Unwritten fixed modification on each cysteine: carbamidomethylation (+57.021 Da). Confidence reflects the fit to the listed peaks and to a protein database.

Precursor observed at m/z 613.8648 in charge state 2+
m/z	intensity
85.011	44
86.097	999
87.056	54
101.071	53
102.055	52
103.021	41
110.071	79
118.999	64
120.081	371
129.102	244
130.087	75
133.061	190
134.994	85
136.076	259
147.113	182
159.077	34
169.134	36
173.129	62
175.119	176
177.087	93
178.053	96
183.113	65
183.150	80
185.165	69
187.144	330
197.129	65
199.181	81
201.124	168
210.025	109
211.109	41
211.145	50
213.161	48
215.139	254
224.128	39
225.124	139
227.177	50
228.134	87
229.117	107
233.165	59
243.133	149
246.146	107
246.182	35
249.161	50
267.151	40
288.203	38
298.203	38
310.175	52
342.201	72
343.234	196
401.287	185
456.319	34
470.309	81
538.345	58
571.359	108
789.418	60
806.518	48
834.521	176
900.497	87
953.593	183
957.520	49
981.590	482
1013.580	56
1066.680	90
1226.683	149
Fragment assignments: 133.061 -> y1 +N, 246.146 -> y2 +I, 201.124 -> b2 +IS, 470.309 -> b4 +LR, 834.521 -> b8, 981.590 -> b9 +F, 228.134 -> y2-H2O, 229.117 -> y2-NH3, 183.113 -> b2-H2O, 173.129 -> a2, 953.593 -> a9, 86.097 -> Imm-L/I, 87.056 -> Imm-N, 120.081 -> Imm-F
Hits:
1. ISLRPGPLFIN	99%
Mods: none
Molecular formula: C58H95N15O14
Mass error: -2.6 ppm
Intensity explained: 40%
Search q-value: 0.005
Species: Saccharomyces cerevisiae
Precursor neutral mass: 1225.715 Da
Peptide ends: one end was not made by the enzyme
Residues the ladder does not order: I1-S2, L3-R4, P5-L8

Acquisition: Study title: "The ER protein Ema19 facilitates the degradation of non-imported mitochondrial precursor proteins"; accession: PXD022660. The study covers Chlamydomonas reinhardtii and Saccharomyces cerevisiae. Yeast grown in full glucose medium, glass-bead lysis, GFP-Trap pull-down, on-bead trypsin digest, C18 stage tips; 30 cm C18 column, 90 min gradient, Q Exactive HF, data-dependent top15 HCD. The protease used was trypsin. Mass spectrometer: Q Exactive HF. Peaks come from MaxQuant's processed lists, in which most multiply charged fragments are given as 1+.